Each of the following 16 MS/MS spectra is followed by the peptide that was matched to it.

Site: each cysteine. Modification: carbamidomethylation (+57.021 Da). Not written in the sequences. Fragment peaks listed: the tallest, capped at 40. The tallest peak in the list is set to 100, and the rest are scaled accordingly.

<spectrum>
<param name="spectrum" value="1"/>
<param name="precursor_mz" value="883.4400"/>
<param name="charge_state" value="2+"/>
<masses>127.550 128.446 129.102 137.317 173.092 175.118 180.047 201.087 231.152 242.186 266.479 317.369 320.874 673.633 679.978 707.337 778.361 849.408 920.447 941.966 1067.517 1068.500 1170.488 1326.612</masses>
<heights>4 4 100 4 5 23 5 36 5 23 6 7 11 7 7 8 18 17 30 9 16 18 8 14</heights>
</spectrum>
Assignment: EALKEQFAAATSQSER, 90%
Fragment assignments: a2 = 173.092, y1 = 175.118, b2 = 201.087, y6 = 707.337, y7 = 778.361, y8 = 849.408, y9 = 920.447, y10 = 1067.517

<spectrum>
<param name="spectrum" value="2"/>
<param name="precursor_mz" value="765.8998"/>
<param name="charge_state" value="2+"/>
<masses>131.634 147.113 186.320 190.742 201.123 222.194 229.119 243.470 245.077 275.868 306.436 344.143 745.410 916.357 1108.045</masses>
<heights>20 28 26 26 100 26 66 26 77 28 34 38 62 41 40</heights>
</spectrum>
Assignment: VEDELTVGDEVVVK, 90%
Fragment assignments: y1 = 147.113, a2 = 201.123, b2 = 229.119, internal ED = 245.077, b3 = 344.143, y7 = 745.410

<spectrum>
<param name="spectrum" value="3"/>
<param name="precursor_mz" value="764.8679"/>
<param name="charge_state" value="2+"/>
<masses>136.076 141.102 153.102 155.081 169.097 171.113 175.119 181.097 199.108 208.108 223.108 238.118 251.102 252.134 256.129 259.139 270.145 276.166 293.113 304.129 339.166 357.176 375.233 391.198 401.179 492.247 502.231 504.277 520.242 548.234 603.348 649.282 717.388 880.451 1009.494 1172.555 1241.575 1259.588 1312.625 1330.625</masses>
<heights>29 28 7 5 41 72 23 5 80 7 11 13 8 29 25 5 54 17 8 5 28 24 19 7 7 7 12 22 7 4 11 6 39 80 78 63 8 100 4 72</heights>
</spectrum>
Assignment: TPASYEYNVEVTR, 99%
Fragment assignments: Imm-Y = 136.076, internal PA-CO = 141.102, internal PA = 169.097, a2 = 171.113, y1 = 175.119, b2-H2O = 181.097, b2 = 199.108, internal SY-CO = 223.108, internal PAS-H2O = 238.118, internal SY = 251.102, b3-H2O = 252.134, internal PAS = 256.129, y2-NH3 = 259.139, b3 = 270.145, y2 = 276.166, internal YE = 293.113, b4-H2O = 339.166, b4 = 357.176, y3 = 375.233, a5 = 492.247, b5-H2O = 502.231, y4 = 504.277, b5 = 520.242, internal PASYE = 548.234, y5 = 603.348, b6 = 649.282, y6 = 717.388, y7 = 880.451, y8 = 1009.494, y9 = 1172.555, y10-H2O = 1241.575, y10 = 1259.588, y11-H2O = 1312.625, y11 = 1330.625

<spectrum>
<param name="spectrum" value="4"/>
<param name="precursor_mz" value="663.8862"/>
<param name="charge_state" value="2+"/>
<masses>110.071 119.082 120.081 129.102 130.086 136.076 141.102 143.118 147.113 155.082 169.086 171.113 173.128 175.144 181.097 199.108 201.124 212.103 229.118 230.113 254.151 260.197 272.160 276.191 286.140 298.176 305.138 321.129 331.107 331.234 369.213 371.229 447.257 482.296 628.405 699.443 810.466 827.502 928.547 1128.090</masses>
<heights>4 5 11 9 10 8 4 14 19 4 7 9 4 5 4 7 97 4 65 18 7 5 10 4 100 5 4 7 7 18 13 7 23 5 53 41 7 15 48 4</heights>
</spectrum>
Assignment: DLGLTQAPTVALK, 99%
Fragment assignments: y1-H2O = 129.102, y1-NH3 = 130.086, internal LG-CO = 143.118, y1 = 147.113, internal LG = 171.113, internal PT-H2O = 181.097, internal PT = 199.108, a2 = 201.124, internal TQ-H2O = 212.103, b2 = 229.118, internal TQ = 230.113, internal GLT-H2O = 254.151, y2 = 260.197, internal GLT = 272.160, b3 = 286.140, internal PTV = 298.176, y3 = 331.234, internal APTV = 369.213, internal PTVAL = 482.296, y6 = 628.405, y7 = 699.443, y8-NH3 = 810.466, y8 = 827.502, y9 = 928.547

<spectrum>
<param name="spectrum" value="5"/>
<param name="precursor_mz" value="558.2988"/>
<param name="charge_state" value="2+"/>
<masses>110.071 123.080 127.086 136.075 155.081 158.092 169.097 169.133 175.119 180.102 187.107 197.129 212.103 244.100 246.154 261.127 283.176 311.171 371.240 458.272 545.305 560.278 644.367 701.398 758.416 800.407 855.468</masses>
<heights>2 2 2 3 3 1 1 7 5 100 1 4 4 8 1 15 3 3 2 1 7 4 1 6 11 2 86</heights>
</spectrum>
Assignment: LM[Oxidation]PGGVSSPVR, 99%
Fragment assignments: internal PG-CO = 127.086, internal PG = 155.081, y1-NH3 = 158.092, internal VS-H2O = 169.097, y1 = 175.119, internal VS = 187.107, b2-CH4SO = 197.129, internal PGG = 212.103, b2 = 261.127, internal PGGV = 311.171, y3 = 371.240, y4 = 458.272, y5 = 545.305, y6 = 644.367, y7 = 701.398, y8 = 758.416, y9 = 855.468

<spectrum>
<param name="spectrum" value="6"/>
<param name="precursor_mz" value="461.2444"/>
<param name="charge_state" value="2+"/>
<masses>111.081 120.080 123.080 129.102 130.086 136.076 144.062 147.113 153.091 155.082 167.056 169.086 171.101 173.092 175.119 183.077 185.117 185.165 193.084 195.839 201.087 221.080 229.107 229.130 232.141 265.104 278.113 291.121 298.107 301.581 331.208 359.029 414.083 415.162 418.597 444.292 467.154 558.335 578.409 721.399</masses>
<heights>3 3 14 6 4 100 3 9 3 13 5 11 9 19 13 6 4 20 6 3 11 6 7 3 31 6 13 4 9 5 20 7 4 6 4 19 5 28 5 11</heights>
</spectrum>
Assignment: EAYNLVGR, 99%
Fragment assignments: Imm-Y = 136.076, a2 = 173.092, y1 = 175.119, b2-H2O = 183.077, b2 = 201.087, y2 = 232.141, internal YN = 278.113, y3 = 331.208, y4 = 444.292, y5 = 558.335, y6 = 721.399

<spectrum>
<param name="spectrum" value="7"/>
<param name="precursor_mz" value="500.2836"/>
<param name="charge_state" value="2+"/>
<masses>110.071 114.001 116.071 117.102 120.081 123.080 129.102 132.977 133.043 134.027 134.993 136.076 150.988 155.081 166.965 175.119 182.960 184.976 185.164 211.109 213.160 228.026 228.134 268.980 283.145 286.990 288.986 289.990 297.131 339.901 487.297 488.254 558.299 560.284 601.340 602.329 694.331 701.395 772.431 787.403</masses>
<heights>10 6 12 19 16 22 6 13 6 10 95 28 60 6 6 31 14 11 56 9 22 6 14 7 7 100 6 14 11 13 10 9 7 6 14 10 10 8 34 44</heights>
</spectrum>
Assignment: VQAVDQALR, 90%
Fragment assignments: y1 = 175.119, b2-NH3 = 211.109, b2 = 228.134, y4 = 487.297, y5 = 602.329, y6 = 701.395, y7 = 772.431

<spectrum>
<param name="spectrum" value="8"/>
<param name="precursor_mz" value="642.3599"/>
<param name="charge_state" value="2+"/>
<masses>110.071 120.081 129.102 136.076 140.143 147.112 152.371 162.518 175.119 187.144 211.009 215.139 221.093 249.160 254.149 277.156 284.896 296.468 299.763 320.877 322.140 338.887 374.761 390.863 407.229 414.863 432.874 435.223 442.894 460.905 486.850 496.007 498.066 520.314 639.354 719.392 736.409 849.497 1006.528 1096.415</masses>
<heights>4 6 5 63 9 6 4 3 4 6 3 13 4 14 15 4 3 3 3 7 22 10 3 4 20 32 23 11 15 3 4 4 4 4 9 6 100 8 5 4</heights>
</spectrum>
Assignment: ITGYLPPGGPGVR, 90%
Fragment assignments: Imm-Y = 136.076, y1 = 175.119, a2 = 187.144, b2 = 215.139, internal GY = 221.093, internal YL-CO = 249.160, b3-H2O = 254.149, internal YL = 277.156, internal TGY = 322.140, a4 = 407.229, b4 = 435.223, y7 = 639.354, y8 = 736.409, y9 = 849.497

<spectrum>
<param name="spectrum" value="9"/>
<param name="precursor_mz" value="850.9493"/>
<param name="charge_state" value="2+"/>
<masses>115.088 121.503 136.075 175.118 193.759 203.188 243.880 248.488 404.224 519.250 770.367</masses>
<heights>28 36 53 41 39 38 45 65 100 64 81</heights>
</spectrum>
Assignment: ARQEGIDTVIVDTAGR, 90%
Fragment assignments: y1 = 175.118, y4 = 404.224, y5 = 519.250, b7 = 770.367

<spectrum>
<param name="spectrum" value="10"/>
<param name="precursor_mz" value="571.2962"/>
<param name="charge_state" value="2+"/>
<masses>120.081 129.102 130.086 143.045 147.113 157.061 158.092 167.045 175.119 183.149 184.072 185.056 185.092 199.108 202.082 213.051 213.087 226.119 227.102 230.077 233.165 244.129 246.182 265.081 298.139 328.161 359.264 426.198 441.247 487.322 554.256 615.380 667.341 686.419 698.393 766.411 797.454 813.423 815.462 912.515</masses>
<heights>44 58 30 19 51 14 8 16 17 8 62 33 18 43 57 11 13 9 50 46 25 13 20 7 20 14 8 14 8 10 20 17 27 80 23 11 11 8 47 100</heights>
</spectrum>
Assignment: NDPEAQQLVK, 99%
Fragment assignments: y1-H2O = 129.102, y1-NH3 = 130.086, y1 = 147.113, internal DP-CO = 185.092, internal PE-CO = 199.108, a2 = 202.082, b2-NH3 = 213.051, internal DP = 213.087, internal PE = 227.102, b2 = 230.077, y2 = 246.182, internal PEA = 298.139, internal AQQ = 328.161, y3 = 359.264, internal PEAQ = 426.198, internal AQQL = 441.247, y4 = 487.322, internal PEAQQ = 554.256, y5 = 615.380, internal PEAQQL = 667.341, y6 = 686.419, y7-H2O = 797.454, y7 = 815.462, y8 = 912.515

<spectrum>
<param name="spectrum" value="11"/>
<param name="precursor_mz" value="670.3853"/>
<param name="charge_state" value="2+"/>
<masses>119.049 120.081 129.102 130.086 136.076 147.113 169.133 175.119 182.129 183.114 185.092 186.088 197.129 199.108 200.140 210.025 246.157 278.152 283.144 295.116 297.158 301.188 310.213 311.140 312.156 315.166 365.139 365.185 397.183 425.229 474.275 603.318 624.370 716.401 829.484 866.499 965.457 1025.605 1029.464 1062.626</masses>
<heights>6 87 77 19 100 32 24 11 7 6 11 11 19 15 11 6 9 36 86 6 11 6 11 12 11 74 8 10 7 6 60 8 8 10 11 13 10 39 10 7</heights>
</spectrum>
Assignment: KADPVLLEPVMK, 99%
Fragment assignments: y1-H2O = 129.102, y1-NH3 = 130.086, y1 = 147.113, b2-H2O = 182.129, b2-NH3 = 183.114, b2 = 200.140, y2 = 278.152, b3-H2O = 297.158, internal PVL = 310.213, internal DPV = 312.156, b3 = 315.166, y4 = 474.275, y5 = 603.318, b6 = 624.370, y6 = 716.401, y7 = 829.484, b8 = 866.499, y9 = 1025.605, b10 = 1062.626

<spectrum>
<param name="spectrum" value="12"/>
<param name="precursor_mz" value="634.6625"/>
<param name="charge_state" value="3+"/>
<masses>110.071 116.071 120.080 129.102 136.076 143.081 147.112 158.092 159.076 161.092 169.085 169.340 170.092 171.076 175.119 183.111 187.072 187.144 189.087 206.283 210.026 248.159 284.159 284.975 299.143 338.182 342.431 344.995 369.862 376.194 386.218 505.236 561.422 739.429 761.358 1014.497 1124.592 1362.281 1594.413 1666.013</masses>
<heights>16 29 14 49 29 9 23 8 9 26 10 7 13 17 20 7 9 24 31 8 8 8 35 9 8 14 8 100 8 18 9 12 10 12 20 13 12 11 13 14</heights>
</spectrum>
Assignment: KPAPPFTTSTLQQESNR, 90%
Fragment assignments: Imm-F = 120.080, y1-NH3 = 158.092, y1 = 175.119, y3 = 376.194, y4 = 505.236, y6 = 761.358, b11-NH3 = 1124.592

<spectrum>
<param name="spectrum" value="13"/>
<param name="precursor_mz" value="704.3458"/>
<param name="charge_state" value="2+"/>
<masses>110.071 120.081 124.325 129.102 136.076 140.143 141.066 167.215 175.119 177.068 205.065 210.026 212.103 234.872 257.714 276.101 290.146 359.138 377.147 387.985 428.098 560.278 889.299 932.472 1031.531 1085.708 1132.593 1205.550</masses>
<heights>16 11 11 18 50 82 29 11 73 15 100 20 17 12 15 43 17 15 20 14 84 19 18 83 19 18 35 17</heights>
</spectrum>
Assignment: M[Oxidation]GATVEAIETVDR, 99%
Fragment assignments: b2-CH4SO = 141.066, y1 = 175.119, a2 = 177.068, b2 = 205.065, b3-CH4SO = 212.103, b3 = 276.101, y2 = 290.146, b4-H2O = 359.138, b4 = 377.147, y8 = 932.472, y9 = 1031.531, y10 = 1132.593

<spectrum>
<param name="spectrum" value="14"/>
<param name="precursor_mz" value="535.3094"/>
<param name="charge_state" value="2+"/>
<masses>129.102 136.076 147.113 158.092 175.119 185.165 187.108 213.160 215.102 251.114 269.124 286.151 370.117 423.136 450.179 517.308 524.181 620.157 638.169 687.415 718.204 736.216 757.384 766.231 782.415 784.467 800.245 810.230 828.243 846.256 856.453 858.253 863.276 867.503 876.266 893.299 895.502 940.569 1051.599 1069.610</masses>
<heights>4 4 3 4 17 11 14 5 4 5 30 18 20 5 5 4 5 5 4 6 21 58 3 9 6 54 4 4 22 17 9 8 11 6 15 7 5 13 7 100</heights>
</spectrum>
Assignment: ERPGLTQLR, 99%
Fragment assignments: y1-NH3 = 158.092, y1 = 175.119, b2-NH3 = 269.124, b2 = 286.151, y4 = 517.308, y6 = 687.415, b7 = 782.415, y7 = 784.467, a8 = 867.503, b8 = 895.502, y8 = 940.569, parent = 1069.610

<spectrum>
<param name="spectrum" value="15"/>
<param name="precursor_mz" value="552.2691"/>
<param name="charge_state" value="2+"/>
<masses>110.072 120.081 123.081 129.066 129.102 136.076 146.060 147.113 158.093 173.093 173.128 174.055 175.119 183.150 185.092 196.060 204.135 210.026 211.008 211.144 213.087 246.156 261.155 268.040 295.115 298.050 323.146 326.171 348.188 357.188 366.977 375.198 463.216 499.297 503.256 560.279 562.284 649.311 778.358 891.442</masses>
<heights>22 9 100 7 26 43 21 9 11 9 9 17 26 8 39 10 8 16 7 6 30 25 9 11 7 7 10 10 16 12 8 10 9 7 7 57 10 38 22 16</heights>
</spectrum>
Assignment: DPLESVDSGGK, 90%
Fragment assignments: y1-H2O = 129.102, y1 = 147.113, a2 = 185.092, y2 = 204.135, b2 = 213.087, y3 = 261.155, b3 = 326.171, y4 = 348.188, y5 = 463.216, y6 = 562.284, y7 = 649.311, y8 = 778.358, y9 = 891.442

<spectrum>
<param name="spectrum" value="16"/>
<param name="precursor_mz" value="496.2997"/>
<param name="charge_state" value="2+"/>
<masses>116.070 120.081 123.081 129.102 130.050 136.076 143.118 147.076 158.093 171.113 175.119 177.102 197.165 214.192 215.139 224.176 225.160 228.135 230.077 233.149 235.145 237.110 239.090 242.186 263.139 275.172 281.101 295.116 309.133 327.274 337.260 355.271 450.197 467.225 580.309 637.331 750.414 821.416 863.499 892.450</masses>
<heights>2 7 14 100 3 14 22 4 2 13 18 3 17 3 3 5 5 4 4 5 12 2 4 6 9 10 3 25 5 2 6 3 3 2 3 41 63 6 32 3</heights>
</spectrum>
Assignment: KLIGLYER, 99%
Fragment assignments: Imm-Y = 136.076, internal IG-CO = 143.118, y1-NH3 = 158.093, internal IG = 171.113, y1 = 175.119, a2 = 214.192, b2-H2O = 224.176, b2-NH3 = 225.160, b2 = 242.186, a3 = 327.274, b3-H2O = 337.260, b3 = 355.271, y3-NH3 = 450.197, y3 = 467.225, y4 = 580.309, y5 = 637.331, y6 = 750.414, y7 = 863.499

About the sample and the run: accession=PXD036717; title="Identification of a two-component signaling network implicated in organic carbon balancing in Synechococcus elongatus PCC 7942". Organism of origin: Synechococcus elongatus PCC 7942 = FACHB-805. The digestion used trypsin. Recorded on Q Exactive. Fragment m/z values are singly charged equivalents where a charge could be assigned, and as recorded otherwise.